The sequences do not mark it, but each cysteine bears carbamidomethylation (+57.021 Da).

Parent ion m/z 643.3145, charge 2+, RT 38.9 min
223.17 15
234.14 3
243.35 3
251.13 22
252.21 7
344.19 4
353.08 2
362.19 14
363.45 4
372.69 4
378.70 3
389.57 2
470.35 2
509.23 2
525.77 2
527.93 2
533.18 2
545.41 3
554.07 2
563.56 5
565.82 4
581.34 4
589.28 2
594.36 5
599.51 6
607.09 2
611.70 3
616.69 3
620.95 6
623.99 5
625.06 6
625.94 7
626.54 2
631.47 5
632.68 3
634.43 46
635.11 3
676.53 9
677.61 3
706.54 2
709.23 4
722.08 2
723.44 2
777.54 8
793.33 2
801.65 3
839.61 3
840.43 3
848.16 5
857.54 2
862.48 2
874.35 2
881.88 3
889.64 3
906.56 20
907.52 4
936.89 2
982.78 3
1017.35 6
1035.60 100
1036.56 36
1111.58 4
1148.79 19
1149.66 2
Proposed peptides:
1) HLEETICVER [near certain, 99%]
Modified residues: only the fixed ones
Matched intensity: 68%
Observed mass: 1284.614 Da
Cleavage: one end was not made by the enzyme
What each peak is: y4 = 563.56; y5 = 676.53; y6 = 777.54; y7 = 906.56; y8 = 1035.60; y9 = 1148.79; b2 = 251.13; b6 = 723.44; b8 = 982.78; b9 = 1111.58; y4-H2O = 545.41; y7-NH3 = 889.64; b3-H2O = 362.19; a2 = 223.17; prec-H2O^2 = 634.43; y5+i = 677.61; y7+i = 907.52; y8+i = 1036.56; y9+i = 1149.66

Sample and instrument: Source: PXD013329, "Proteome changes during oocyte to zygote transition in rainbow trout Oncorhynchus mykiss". Sampled organism(s): Oncorhynchus mykiss. The study measures proteome changes in rainbow trout eggs across the oocyte-to-zygote transition using label-free quantification. Eggs from six females were sampled unfertilized and at 50 min, 200 min and 15 h after fertilization. Conditions of this sample: material: egg; extract: 1% SDS lysate, in-gel trypsin digest. Cleaved with trypsin. Precursors were fragmented using CID; instrument: LTQ Orbitrap Elite. Low-resolution MS/MS; allow 0.5 m/z on fragment masses.